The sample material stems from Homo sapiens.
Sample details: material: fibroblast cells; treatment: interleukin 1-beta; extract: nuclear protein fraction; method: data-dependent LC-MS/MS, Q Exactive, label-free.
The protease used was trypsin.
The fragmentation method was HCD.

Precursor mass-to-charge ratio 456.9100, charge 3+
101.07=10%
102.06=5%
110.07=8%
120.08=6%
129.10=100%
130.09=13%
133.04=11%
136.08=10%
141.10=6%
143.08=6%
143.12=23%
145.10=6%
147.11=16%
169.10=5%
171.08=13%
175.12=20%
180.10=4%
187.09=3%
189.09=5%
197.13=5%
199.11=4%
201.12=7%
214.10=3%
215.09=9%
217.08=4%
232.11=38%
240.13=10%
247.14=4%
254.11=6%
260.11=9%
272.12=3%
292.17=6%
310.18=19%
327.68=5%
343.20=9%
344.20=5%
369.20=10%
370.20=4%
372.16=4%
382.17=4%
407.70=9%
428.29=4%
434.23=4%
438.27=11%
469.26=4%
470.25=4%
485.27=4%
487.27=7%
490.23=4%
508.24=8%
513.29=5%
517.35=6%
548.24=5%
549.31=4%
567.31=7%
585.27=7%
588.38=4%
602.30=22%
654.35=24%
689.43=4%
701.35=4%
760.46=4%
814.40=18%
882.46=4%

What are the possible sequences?
#1 C[+57.0215]VKVDLSEKYK: near certain

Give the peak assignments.
147.11 [y1], 310.18 [y2], 438.27 [y3], 567.31 [y4], 654.35 [y5], 327.68 [y5^2], 882.46 [y7], 260.11 [b2], 487.27 [b4], 602.30 [b5], 129.10 [y1-18], 130.09 [y1-17], 292.17 [y2-18], 549.31 [y4-18], 469.26 [b4-18], 470.25 [b4-17], 585.27 [b5-17], 133.04 [a1], 232.11 [a2], 343.20 [int. KVD], 508.24 [int. SEKY], 102.06 [E immonium], 136.08 [Y immonium]

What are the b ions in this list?
b2, b4 and b5.